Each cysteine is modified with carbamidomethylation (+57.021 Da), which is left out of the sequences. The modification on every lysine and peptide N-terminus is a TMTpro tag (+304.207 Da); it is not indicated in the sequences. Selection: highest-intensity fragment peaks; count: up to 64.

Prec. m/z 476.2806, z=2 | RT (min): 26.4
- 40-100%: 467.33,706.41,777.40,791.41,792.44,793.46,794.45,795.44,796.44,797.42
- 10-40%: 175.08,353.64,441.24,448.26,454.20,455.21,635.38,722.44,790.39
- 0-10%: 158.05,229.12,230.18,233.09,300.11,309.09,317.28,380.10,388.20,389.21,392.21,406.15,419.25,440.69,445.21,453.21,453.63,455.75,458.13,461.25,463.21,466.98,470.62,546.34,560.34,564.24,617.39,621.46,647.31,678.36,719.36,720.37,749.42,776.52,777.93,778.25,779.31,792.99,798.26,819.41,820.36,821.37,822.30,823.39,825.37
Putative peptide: SATAAAR [99%]
Theoretical neutral mass: 950.5470 Da | Source protein: Peptidase M14 domain-containing protein (KY5_2482, A0A291Q6T9) | Position in protein: 475-481 | Species: Streptomyces formicae | Order not fixed by the main ion series: none
What each peak is: 777.40 (b6) | 467.33 (precursor-H2O 2+) | 706.41 (b5) | 175.08 (y1) | 635.38 (b4) | 158.05 (y1-NH3) | 560.34 (y6) | 392.21 (b1) | 564.24 (b3) | 463.21 (b2) | 445.21 (b2-H2O) | 678.36 (a5) | 229.12 (y2-NH3) | 300.11 (y3-NH3) | 749.42 (a6) | 617.39 (b4-H2O) | 546.34 (b3-H2O) | 388.20 (y4) | 317.28 (y3)

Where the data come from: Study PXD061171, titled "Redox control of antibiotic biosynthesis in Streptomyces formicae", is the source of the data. The sample material stems from Streptomyces formicae. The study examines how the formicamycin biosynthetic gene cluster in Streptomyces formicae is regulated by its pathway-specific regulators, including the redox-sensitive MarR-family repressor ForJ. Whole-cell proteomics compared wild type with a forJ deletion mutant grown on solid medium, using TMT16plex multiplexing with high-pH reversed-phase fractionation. Sample conditions: material: whole-cell biomass; medium: SFM agar; time: 5 days growth. The proteins were cleaved with trypsin. MS/MS on Orbitrap Eclipse, fragmentation by CID. Expect fragment mass errors of up to 0.5 m/z.